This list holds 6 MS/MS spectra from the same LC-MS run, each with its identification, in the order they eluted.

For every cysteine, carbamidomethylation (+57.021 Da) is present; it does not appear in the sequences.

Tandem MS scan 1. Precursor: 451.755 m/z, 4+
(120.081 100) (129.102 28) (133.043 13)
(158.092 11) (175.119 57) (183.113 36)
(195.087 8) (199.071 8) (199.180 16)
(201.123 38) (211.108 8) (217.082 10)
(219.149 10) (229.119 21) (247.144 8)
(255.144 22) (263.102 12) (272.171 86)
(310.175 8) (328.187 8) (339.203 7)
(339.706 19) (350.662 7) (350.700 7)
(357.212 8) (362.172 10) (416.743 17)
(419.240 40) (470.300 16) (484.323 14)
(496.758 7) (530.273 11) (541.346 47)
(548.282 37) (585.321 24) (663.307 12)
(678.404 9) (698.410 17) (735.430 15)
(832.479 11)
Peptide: DLKIDIICPGHGPVLR via the M+1 peak
Match confidence: near certain
Observed mass: 1802.991 Da (M+1 peak)
Marked peaks: immonium C(cam) (133.043) | y(1)-NH3 (158.092) | y(1) (175.119) | int(GH) (195.087) | a(2) (201.123) | b(2)-H2O (211.108) | b(2) (229.119) | b(3)-H2O (339.203) | y(6)²⁺ (339.706) | b(3) (357.212) | y(8)²⁺ (416.743) | b(4) (470.300) | y(4) (484.323) | y(9)²⁺ (496.758) | y(5) (541.346) | b(5) (585.321) | y(6) (678.404) | b(6) (698.410) | y(7) (735.430) | y(8) (832.479)

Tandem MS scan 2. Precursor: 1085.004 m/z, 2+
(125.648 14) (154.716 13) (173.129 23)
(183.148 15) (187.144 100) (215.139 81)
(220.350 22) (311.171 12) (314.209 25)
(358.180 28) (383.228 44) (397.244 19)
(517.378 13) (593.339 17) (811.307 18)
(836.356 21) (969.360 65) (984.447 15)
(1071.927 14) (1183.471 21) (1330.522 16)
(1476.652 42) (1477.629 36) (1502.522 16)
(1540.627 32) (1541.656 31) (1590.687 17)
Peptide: TIVSLNPIM[Oxidation]VDGTGMCGACR via the M+1 peak
Match confidence: very likely
Observed mass: 2167.993 Da (M+1 peak)
Marked peaks: a(2) (187.144) | b(2) (215.139) | b(3) (314.209) | int(PIM[Oxidation]) (358.180) | b(4)-H2O (383.228) | y(7) (811.307) | y(9) (969.360) | y(11) (1183.471) | y(12) (1330.522) | y(14)-CH4SO (1476.652) | y(14) (1540.627) | y(15)-CH4SO (1590.687)

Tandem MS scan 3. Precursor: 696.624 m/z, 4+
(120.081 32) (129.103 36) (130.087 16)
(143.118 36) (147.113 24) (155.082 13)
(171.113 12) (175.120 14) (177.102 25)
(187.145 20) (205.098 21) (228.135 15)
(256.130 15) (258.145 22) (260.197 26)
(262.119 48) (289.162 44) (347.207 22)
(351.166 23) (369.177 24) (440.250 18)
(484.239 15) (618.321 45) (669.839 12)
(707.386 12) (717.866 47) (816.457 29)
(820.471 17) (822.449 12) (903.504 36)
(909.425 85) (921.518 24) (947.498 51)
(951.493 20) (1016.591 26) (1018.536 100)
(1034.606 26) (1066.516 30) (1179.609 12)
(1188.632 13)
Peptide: SGLALAHGITLLNSPGTIDEGYRGEIK via the M+1 peak
Match confidence: very likely
Observed mass: 2782.467 Da (M+1 peak)
Marked peaks: y(1)-H2O (129.103) | y(1)-NH3 (130.087) | y(1) (147.113) | int(PGT) (256.130) | b(3) (258.145) | y(2) (260.197) | int(PGTID) (484.239) | b(8) (707.386) | y(13)²⁺ (717.866) | b(9) (820.471) | y(7) (822.449) | b(10)-H2O (903.504) | b(10) (921.518) | y(8) (951.493) | b(11)-H2O (1016.591) | b(11) (1034.606) | y(9) (1066.516) | y(10) (1179.609) | b(24)-H2O²⁺ (1188.632)

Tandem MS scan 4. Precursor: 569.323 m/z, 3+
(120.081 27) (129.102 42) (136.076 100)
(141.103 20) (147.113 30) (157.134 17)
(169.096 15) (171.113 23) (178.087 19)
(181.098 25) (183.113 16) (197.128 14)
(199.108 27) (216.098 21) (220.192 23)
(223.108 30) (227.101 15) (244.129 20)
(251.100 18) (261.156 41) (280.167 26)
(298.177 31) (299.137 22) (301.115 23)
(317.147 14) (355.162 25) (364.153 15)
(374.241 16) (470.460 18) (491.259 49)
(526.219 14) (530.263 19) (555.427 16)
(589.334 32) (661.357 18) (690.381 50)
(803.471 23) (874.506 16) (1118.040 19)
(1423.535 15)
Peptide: YSPTVIVAAITSQINK via the M+1 peak
Match confidence: near certain
Observed mass: 1704.947 Da (M+1 peak)
Marked peaks: y(1)-H2O (129.102) | immonium Y (136.076) | y(1) (147.113) | int(VA) (171.113) | int(PT-H2O) (181.098) | int(PT) (199.108) | int(SQ) (216.098) | a(2) (223.108) | y(2)-NH3 (244.129) | b(2) (251.100) | y(2) (261.156) | int(PTV-H2O) (280.167) | int(PTV) (298.177) | int(TSQ-H2O) (299.137) | int(TSQ) (317.147) | y(3) (374.241) | b(5)-H2O (530.263) | y(5) (589.334) | b(6) (661.357) | y(6) (690.381) | y(7) (803.471) | y(8) (874.506)

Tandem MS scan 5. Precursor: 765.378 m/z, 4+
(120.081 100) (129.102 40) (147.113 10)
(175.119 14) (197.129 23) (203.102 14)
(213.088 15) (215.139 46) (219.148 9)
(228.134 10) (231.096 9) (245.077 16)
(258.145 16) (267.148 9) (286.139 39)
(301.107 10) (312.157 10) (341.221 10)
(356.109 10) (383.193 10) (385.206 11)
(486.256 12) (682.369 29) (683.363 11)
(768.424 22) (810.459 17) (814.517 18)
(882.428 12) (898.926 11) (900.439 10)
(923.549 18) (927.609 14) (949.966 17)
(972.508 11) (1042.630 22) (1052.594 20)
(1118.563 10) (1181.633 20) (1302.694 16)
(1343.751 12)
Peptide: EIGDIKDEIFTEEDELEEIKNFFVR via the M+1 peak
Match confidence: very likely
Observed mass: 3057.483 Da (M+1 peak)
Marked peaks: immonium F (120.081) | y(1) (175.119) | int(TE-CO) (203.102) | int(TE-H2O) (213.088) | a(2) (215.139) | int(TE) (231.096) | int(DE) (245.077) | int(IGD) (286.139) | int(IKDE) (486.256) | y(5) (682.369) | y(6) (810.459) | b(8)-H2O (882.428) | b(8) (900.439) | y(7) (923.549) | y(8) (1052.594) | y(9) (1181.633)

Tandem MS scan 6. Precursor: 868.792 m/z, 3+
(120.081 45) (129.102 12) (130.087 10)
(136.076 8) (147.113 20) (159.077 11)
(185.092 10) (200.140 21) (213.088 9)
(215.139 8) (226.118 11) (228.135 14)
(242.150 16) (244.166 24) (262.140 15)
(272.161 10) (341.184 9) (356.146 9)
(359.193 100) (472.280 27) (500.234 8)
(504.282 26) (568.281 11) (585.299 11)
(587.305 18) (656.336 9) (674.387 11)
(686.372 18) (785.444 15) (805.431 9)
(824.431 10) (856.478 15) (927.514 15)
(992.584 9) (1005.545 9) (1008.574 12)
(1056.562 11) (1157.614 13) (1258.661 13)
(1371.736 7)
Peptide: SALQNAASVAATFLTTEAAVVDIPDK via the M+1 peak
Match confidence: near certain
Observed mass: 2603.354 Da (M+1 peak)
Marked peaks: immonium F (120.081) | y(1)-H2O (129.102) | y(1)-NH3 (130.087) | y(1) (147.113) | b(2) (159.077) | int(PD-CO) (185.092) | int(PD) (213.088) | int(LT) (215.139) | int(LQ) (242.150) | a(3) (244.166) | y(2) (262.140) | b(3) (272.161) | y(3)-H2O (341.184) | y(3) (359.193) | y(4) (472.280) | b(6) (585.299) | y(5) (587.305) | b(7) (656.336) | y(6) (686.372) | y(7) (785.444) | b(9)-H2O (824.431) | y(8) (856.478) | y(9) (927.514) | y(10) (1056.562) | y(11) (1157.614) | y(12) (1258.661) | y(13) (1371.736)

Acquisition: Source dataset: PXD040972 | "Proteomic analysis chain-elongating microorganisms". enzyme=trypsin. MS2 spectra: HCD, acquired on Q Exactive.